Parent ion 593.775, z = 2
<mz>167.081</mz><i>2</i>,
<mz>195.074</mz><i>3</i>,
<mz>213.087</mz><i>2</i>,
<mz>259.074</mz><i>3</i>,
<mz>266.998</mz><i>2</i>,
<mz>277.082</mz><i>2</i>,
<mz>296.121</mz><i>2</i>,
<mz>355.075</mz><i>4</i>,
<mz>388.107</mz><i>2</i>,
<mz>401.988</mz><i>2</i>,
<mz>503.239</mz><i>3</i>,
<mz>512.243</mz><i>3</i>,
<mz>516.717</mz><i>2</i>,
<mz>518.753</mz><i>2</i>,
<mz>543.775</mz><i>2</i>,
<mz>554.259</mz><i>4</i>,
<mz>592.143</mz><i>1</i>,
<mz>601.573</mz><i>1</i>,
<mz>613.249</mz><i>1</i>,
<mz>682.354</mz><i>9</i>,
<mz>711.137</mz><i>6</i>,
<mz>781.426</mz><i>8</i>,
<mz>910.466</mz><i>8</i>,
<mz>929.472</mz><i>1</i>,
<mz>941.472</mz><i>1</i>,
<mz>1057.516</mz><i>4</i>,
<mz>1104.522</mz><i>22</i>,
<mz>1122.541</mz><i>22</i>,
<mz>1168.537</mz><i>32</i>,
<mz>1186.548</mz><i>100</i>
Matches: {"EM(+15.99)EVKRESY": "90%"}
Modified residues: oxidation on M2; Share of listed intensity explained: 54%; Cleavages seen: 5 of 8; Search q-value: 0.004; Source protein: UBX domain-containing protein 4 (UBXN4, Q92575); Protein positions: 304-312; Observed mass: 1185.535 Da; Residues whose order the peaks leave open: E1-M2, R6-S8
Ions assigned: {"554.259": "y4", "682.354": "y5", "781.426": "y6", "910.466": "y7", "503.239": "b8²⁺", "213.087": "b2-CH4SO", "259.074": "b2-H2O", "941.472": "b8-CH4SO", "1186.548": "p"}

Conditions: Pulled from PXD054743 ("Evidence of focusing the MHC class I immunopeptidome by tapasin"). The specimen is from Homo sapiens. The study asks whether the peptide-editing chaperone tapasin focuses the MHC class I peptide repertoire toward high-affinity ligands. MHC class I peptides were eluted from 721.220 cells engineered to express tapasin and one of three closely related allomorphs: HLA-B*44:02 (tapasin dependent), HLA-B*44:05 (tapasin independent) or HLA-B*44:05 W147A (tapasin dependent). The peptides of each line were fractionated into pools and analysed by mass spectrometry. Sample details: strain: LCL 721.220; material: B-lymphoblast cell line; genotype: HLA-B*44:02 with tapasin; extract: MHC class I immunoaffinity purified peptides, acid eluted; fraction: 7. These peptides were analyzed without prior protease digestion. Acquisition instrument: TripleTOF 5600.